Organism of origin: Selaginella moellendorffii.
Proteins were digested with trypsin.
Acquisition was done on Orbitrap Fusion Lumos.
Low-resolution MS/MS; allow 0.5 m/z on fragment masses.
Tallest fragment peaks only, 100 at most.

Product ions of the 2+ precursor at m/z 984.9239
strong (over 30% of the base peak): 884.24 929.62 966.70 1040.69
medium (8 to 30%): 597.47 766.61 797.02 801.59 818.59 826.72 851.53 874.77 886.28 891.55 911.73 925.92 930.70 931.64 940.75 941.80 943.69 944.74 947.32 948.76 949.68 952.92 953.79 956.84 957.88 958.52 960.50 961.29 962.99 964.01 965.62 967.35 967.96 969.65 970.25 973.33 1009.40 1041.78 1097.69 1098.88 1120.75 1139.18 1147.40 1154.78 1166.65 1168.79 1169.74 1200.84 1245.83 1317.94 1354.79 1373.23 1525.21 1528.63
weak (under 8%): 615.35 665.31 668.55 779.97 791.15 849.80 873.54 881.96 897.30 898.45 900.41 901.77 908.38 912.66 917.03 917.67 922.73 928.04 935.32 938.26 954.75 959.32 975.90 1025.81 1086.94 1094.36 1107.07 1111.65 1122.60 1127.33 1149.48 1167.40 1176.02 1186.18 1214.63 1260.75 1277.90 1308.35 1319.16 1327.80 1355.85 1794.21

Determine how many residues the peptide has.
A total of 17 residues.

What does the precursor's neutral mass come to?
With 1.00728 as the proton mass, (m/z − 1.00728) × 2 = 1967.833 Da.

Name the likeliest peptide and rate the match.
1. DSPSDIWQPAGYNTDM(ox)R (very strong, 99%)

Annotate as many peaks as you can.
| m/z | ion |
|---|---|
| 597.47 | b(6)-H2O |
| 615.35 | b(6) |
| 801.59 | b(7) |
| 884.24 | y(15)++ |
| 929.62 | b(8) |
| 930.70 | b(8) isotope |
| 943.69 | y(8) |
| 1040.69 | y(9) |
| 1041.78 | y(9) isotope |
| 1097.69 | b(10) |
| 1098.88 | b(10) isotope |
| 1154.78 | b(11) |
| 1168.79 | y(10) |
| 1169.74 | y(10) isotope |
| 1317.94 | b(12) |
| 1354.79 | y(11) |
| 1355.85 | y(11) isotope |

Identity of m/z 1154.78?
m/z: 1154.78 | Ion: b(11) | Description: the first 11 residues (DSPSDIWQPAG), charge 1+

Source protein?
beta-glucosidase (SELMODRAFT_151109, D8RYS2), residues 333 to 349.

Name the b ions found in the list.
b6, b7, b8, b10, b11 and b12.

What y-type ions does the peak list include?
y8, y9, y10, y11 and y15.